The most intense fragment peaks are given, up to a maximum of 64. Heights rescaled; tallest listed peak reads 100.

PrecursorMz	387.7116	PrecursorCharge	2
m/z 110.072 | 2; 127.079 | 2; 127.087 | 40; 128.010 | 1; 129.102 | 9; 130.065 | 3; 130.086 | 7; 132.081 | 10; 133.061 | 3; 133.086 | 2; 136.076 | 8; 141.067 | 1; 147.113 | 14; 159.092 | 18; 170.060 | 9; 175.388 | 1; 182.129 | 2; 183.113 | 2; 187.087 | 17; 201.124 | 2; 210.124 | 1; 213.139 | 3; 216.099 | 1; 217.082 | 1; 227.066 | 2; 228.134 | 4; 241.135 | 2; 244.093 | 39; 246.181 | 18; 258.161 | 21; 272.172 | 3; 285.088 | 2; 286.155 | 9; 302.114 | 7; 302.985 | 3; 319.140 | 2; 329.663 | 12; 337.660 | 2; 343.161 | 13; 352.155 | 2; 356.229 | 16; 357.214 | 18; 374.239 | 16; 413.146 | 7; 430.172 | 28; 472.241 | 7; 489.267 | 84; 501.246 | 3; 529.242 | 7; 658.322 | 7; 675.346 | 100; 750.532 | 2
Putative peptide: VWDQVK
Confidence in the match: 99%
Mods: none; Chemical formula: C36H55N9O10; Precursor mass error: +1.9 ppm; Matched intensity: 77%; Bond coverage: 5 of 5; Protein match: SWI/SNF-related matrix-associated actin-dependent regulator of chromatin subfamily E member 1 (SMARCE1, Q969G3); Organism: Homo sapiens; Observed mass: 773.409 Da; Residues the ladder does not order: none
Assignments:
- 129.10: y1-H2O
- 130.09: y1-NH3
- 147.11: y1
- 159.09: imm(W)
- 216.10: internal DQ-CO
- 228.13: internal QV
- 244.09: internal DQ
- 246.18: y2
- 258.16: a2
- 286.16: b2
- 302.11: internal WD
- 329.66: y5-NH3 2+
- 343.16: internal DQV
- 356.23: y3-H2O
- 357.21: y3-NH3
- 374.24: y3
- 430.17: internal WDQ
- 472.24: y4-NH3
- 489.27: y4
- 501.25: a4
- 529.24: b4
- 658.32: y5-NH3
- 675.35: y5

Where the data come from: In terms of species, the sample is from Homo sapiens. Peptides were produced with trypsin as the protease. For these spectra the fragmentation method was HCD.